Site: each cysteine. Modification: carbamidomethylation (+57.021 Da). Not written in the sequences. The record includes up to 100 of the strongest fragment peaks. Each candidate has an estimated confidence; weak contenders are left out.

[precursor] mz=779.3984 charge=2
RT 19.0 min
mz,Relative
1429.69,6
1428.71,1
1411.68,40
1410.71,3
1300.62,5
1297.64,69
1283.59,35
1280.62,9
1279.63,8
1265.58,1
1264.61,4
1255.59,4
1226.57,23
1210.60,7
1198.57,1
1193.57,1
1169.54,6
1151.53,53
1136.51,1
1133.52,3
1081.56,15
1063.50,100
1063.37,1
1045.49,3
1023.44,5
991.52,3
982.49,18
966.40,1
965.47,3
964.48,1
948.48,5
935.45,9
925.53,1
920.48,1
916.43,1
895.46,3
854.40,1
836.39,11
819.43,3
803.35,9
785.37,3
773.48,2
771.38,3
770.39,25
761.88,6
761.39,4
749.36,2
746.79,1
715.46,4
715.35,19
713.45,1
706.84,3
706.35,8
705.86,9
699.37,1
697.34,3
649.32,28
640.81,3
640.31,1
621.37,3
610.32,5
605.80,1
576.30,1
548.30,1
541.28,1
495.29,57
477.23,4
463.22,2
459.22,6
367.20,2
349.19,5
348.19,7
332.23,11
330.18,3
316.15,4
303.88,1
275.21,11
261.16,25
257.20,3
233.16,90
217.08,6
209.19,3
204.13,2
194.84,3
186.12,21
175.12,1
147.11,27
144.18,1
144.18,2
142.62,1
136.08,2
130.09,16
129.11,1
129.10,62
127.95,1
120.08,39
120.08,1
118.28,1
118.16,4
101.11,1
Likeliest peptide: FISEVSREDYGKK 0.99
Modifications: none; Chemical formula: C69H108N18O23; Precursor mass error: -0.8 ppm; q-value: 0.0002; From protein: Cardiomyopathy-associated protein 5 (CMYA5, Q8N3K9); Protein positions: 2280-2292; Neutral mass: 1556.782 Da; Order taken from the database: none
Matched peaks:
ion	m/z
imm(K)	101.11
imm(F)	120.08
y1-H2O+	129.10
y1-NH3+	130.09
imm(Y)	136.08
y1+	147.11
int. GK	186.12
int. SE	217.08
a2+	233.16
y2-H2O+	257.20
b2+	261.16
y2+	275.21
int. SEV	316.15
b3-H2O+	330.18
y3+	332.23
b3+	348.19
int. YGK	349.19
b4-H2O+	459.22
b4+	477.23
y4+	495.29
y9++	541.28
a5+	548.30
b5+	576.30
y10++	605.80
y5+	610.32
y11-H2O++	640.31
y11-NH3++	640.81
y11++	649.32
b12-H2O++	697.34
y12++	705.86
b12++	706.35
precursor-H2O++	770.39
b7+	819.43
y7+	895.46
a8+	920.48
b8+	948.48
y8-H2O+	964.48
y8-NH3+	965.47
y8+	982.49
b9-H2O+	1045.49
b9+	1063.50
y9+	1081.56
y10-NH3+	1193.57
a10+	1198.57
y10+	1210.60
b10+	1226.57
a11+	1255.59
b11-H2O+	1265.58
y11-H2O+	1279.63
y11-NH3+	1280.62
b11+	1283.59
y11+	1297.64
y12+	1410.71
b12+	1411.68

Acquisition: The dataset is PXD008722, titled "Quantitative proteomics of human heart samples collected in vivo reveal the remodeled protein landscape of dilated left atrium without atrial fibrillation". The sample material stems from Homo sapiens. Recorded for this sample: material: right atrium biopsy; clinical group: mitral valve regurgitation; fraction: 11. Cleaved with trypsin. Mass spectrometer: Q Exactive. Fragmentation method: HCD.